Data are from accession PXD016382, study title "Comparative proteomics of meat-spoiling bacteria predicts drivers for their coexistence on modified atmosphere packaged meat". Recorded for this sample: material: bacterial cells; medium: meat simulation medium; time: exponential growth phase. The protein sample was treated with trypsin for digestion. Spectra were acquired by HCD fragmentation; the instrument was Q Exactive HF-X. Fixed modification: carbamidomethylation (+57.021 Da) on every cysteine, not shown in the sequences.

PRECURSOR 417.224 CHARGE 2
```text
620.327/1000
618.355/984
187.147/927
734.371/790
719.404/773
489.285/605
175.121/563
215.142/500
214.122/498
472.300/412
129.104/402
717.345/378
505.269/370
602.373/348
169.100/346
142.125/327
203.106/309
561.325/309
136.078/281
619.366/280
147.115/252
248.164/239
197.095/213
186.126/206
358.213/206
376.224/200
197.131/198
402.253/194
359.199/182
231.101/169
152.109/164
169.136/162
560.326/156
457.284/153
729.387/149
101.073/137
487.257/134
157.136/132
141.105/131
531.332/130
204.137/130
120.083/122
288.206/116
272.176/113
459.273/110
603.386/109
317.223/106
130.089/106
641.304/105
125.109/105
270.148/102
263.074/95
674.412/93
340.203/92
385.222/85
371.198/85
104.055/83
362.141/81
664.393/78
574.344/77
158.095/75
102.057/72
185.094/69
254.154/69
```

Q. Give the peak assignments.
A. 175.121 y1; 288.206 y2; 402.253 y3; 489.285 y4; 620.327 y5; 734.371 y6; 214.122 b2; 158.095 y1-NH3; 385.222 y3-NH3; 717.345 y6-NH3; 197.095 b2-NH3; 186.126 a2; 104.055 M immonium

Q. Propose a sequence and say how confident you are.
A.
  VNMSNIR: high, 99%

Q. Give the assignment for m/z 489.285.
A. m/z 489.285, ion y4, the last 4 residues (SNIR), charge 1+.

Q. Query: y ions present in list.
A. y1, y2, y3, y4, y5 and y6.

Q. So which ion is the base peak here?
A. At m/z 620.327 the ion is y5, which denotes the last 5 residues (MSNIR), charge 1+.